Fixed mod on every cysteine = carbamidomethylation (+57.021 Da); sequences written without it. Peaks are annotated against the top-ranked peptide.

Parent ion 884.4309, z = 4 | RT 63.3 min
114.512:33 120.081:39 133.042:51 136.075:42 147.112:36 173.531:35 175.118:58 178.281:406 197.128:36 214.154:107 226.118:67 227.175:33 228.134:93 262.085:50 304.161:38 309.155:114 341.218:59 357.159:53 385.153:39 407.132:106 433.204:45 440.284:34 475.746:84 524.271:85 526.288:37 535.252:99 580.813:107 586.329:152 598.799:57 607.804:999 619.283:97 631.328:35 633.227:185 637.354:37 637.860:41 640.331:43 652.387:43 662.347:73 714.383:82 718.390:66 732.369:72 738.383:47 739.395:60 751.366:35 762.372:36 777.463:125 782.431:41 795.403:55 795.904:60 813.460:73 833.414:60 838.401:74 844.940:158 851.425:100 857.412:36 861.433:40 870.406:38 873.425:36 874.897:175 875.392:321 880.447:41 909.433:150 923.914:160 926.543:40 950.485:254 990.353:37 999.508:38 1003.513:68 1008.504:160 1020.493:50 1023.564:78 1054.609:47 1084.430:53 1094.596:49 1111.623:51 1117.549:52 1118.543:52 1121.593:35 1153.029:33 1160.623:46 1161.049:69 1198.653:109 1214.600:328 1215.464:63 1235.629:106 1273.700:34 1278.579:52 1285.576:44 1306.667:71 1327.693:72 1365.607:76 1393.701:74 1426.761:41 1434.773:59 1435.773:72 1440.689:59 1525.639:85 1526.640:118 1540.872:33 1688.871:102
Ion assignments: 607.804 y11++; 1214.600 y11+; 875.392 y15++; 950.485 b9+; 633.227 PQT[+79.9663]PE internal; 923.914 y16++; 844.940 b16++; 580.813 b11++; 407.132 PQT[+79.9663] internal; 1688.871 b16+; 524.271 b10++; 475.746 b9++; 662.347 y6+; 732.369 b7+; 1161.049 b21++; 795.904 b15++ 13C; 1440.689 y13+; 598.799 y11-H2O++; 795.403 b15++; 1118.543 y10+ 13C; 1117.549 y10+; 1020.493 y9+; 738.383 b14++; 1160.623 b11+; 640.331 PLLSDN internal; 637.860 b12++ 13C; 861.433 b8-H2O+; 120.081 immonium F; 637.354 b12++; 526.288 PLLSD internal; 147.112 y1+; 762.372 y14-H3PO4++; 631.328 b6+; 1273.700 b12+
Assignment: GISHHVTFAPLLSDNVPQT[+79.9663]PEPPTQESQSNVK (prob. 0.98)
Modified residues: phosphorylation on T19 | Chemical formula: C151H237N42O54P | Calculated monoisotopic mass: 3533.6828 Da | Error: +3.3 ppm | Share of listed intensity explained: 46% | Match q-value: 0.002

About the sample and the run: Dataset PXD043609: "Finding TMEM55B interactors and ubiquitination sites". Organism of origin: Homo sapiens. Conditions of this sample: strain: U2OS; material: cells; genotype: overexpression of TMEM55B-GFP; extract: GFP immunoprecipitation, gel bands. The digest was prepared with trypsin. The mass spectrometer used was Orbitrap Fusion Lumos, with HCD as the fragmentation method.